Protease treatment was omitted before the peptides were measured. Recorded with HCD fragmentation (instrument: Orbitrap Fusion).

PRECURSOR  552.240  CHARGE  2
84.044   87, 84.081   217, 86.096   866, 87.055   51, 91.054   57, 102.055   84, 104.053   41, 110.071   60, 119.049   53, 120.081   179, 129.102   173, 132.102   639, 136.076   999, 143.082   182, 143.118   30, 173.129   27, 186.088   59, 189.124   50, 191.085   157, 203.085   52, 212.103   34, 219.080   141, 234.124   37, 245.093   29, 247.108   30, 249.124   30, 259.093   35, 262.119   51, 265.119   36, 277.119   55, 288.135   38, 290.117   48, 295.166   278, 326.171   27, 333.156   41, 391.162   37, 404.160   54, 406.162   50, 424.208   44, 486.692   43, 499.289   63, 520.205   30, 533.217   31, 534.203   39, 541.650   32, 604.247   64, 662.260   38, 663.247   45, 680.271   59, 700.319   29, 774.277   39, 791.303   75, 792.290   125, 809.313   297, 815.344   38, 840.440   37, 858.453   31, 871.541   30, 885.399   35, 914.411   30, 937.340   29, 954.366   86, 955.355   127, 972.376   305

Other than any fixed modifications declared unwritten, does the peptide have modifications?
No modifications to list.

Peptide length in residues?
It contains 9 residues.

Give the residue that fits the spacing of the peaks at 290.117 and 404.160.
Gap of 114.043 observed, consistent with residue mass 114.043 for asparagine (N).

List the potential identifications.
SMANFEEYI [confident]

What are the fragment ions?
{"84.044": "immonium E-18", "86.096": "immonium L/I", "87.055": "immonium N", "102.055": "immonium E", "104.053": "immonium M", "120.081": "immonium F", "132.102": "y1", "136.076": "immonium Y", "186.088": "AN internal", "191.085": "a2", "203.085": "MA internal", "219.080": "b2", "249.124": "FE-28 internal", "259.093": "EE internal", "262.119": "a3", "277.119": "FE internal", "290.117": "b3", "295.166": "y2", "333.156": "ANF internal", "391.162": "NFE internal", "404.160": "b4", "406.162": "FEE internal", "424.208": "y3", "520.205": "NFEE internal", "533.217": "b5-18", "534.203": "b5-17", "662.260": "b6-18", "663.247": "b6-17", "680.271": "b6", "700.319": "y5", "791.303": "b7-18", "792.290": "b7-17", "809.313": "b7", "885.399": "y7", "954.366": "b8-18", "955.355": "b8-17", "972.376": "b8"}

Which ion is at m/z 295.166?
m/z 295.166, ion y2, the last 2 residues (YI), charge 1+.

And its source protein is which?
DNA mismatch repair protein Msh6 (MSH6, P52701), residues 702 to 710.

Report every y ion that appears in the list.
y1, y2, y3, y5 and y7.